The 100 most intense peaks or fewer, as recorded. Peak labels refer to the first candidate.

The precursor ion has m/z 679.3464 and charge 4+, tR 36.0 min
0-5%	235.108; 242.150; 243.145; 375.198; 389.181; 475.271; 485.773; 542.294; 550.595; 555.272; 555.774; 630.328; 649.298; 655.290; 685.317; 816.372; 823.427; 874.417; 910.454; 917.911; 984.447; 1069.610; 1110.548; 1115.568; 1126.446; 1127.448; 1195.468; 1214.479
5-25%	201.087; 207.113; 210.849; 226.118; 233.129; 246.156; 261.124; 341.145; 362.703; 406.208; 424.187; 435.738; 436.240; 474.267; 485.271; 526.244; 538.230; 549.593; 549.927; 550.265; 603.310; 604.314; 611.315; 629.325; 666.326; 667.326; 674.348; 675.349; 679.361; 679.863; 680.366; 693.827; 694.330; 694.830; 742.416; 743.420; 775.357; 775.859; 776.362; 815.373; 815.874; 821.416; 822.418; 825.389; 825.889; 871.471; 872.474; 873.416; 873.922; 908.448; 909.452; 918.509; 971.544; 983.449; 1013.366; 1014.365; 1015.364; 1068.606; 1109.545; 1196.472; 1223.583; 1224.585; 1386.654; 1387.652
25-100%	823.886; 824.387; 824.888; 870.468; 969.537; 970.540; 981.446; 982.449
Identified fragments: y(4) (526.24); y(5) (655.29); y(8) (981.45); y(9) (1109.55); y(9)++ (555.27); y(10) (1223.58); y(11) (1386.65); y(11)++ (693.83); y(12)++ (775.36); y(13)++ (823.89); y(13)+++ (549.59); y(14)++ (873.42); b(6) (542.29); b(7) (629.33); b(8) (742.42); b(9) (870.47); b(9)++ (435.74); b(10) (969.54); b(10)++ (485.27); b(11) (1068.61); y(11)-NH3++ (685.32); y(13)-NH3++ (815.37); b(7)-H2O (611.32); b(8)-H2O++ (362.70); internal PY-CO (233.13); internal LQ (242.15); internal NK (243.15); internal PY (261.12); internal YNK (406.21); internal PYY (424.19); internal PYYN (538.23); internal PYYNK (666.33); b(9)++ M+1 (436.24); b(10)++ M+1 (485.77); y(13)+++ M+1 (549.93); y(13)+++ M+2 (550.27); y(13)+++ M+3 (550.60); y(9)++ M+1 (555.77); b(7) M+1 (630.33); internal PYYNK M+1 (667.33); y(11)++ M+1 (694.33); y(11)++ M+2 (694.83); b(8) M+1 (743.42); y(12)++ M+1 (775.86); y(12)++ M+2 (776.36); y(13)-NH3++ M+1 (815.87); y(13)-NH3++ M+2 (816.37); y(13)++ M+1 (824.39); y(13)++ M+2 (824.89); y(13)++ M+3 (825.39); b(9) M+1 (871.47); b(9) M+2 (872.47); y(14)++ M+1 (873.92); y(14)++ M+2 (874.42); b(10) M+1 (970.54); b(10) M+2 (971.54); y(8) M+1 (982.45); y(8) M+2 (983.45); y(8) M+3 (984.45); b(11) M+1 (1069.61); y(9) M+1 (1110.55); y(10) M+1 (1224.59); y(11) M+1 (1387.65)
First choice: KVGADASLQVVPYYNKPTQEGMYR
Reliability: almost certain
Modified residues: none; Monoisotopic mass: 2713.3534 Da; Precursor mass error: +1.1 ppm; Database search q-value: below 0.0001; Protein: 4-hydroxy-tetrahydrodipicolinate synthase (dapA, Q0KCC6); Measured neutral mass: 2713.356 Da; Stretches of unproven order: K1-A6, P17-Q19, G21-R24
Likely co-fragmented peptide: AEMGEHDENISFAEVEAR (3+, m/z 678.63): b(2) (201.09); y(2) (246.16); y(3) (375.20); y(4) (474.27); y(5) (603.31); y(6) (674.35); y(7) (821.42); y(8) (908.45); b(9) (1013.37); b(10) (1126.45)

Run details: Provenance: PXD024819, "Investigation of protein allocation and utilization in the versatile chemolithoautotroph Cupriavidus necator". The sample analysed here came from Cupriavidus necator H16. Conditions of this sample: strain: H16 (DSM 428); genome: GCA_000009285.2; material: whole cells; setting: chemostat steady state; medium: minimal medium, ammonium limitation (fructose carbon source); dilution rate: 0.25 per hour. The protease used was trypsin. The spectra come from Q Exactive HF, and fragmentation was by HCD.